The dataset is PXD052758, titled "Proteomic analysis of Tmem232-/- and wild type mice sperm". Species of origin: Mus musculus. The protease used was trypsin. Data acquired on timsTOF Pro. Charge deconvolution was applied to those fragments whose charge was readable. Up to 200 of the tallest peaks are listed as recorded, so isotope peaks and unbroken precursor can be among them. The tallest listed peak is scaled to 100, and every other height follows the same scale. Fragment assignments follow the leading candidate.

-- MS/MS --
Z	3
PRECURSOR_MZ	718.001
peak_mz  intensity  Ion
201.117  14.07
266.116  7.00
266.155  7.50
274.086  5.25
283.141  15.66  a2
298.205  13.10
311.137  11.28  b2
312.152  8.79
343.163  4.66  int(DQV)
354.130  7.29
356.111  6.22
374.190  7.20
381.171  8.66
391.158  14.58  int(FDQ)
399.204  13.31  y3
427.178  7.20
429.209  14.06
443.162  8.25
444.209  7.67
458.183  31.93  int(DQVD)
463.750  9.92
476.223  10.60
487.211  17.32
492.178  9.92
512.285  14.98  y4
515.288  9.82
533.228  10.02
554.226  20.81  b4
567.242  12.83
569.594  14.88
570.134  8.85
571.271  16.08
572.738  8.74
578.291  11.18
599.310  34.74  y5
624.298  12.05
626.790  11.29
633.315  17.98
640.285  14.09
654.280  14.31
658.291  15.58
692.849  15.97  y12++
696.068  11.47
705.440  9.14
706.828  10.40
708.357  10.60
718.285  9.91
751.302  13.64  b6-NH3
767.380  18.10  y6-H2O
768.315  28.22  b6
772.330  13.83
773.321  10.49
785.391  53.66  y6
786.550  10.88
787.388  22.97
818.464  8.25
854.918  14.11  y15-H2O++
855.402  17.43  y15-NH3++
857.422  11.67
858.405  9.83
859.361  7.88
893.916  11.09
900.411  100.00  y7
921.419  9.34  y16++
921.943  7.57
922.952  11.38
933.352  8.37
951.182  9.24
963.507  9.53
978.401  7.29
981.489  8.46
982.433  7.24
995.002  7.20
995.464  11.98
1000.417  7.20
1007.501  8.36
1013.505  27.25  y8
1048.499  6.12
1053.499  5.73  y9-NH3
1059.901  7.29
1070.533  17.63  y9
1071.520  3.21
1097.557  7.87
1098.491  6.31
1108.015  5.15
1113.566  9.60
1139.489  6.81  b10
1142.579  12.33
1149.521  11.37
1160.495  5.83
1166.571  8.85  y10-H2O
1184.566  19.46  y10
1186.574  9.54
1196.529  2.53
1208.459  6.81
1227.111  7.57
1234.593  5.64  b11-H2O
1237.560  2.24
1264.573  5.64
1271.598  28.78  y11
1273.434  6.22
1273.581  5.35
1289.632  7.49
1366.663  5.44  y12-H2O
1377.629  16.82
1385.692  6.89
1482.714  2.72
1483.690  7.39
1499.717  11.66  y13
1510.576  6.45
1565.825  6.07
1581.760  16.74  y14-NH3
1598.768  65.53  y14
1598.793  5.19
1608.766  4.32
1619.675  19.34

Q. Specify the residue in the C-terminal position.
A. Lysine [K].

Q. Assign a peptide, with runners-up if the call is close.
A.
#1 YFDQVDISNGLDWSLDHK (very high)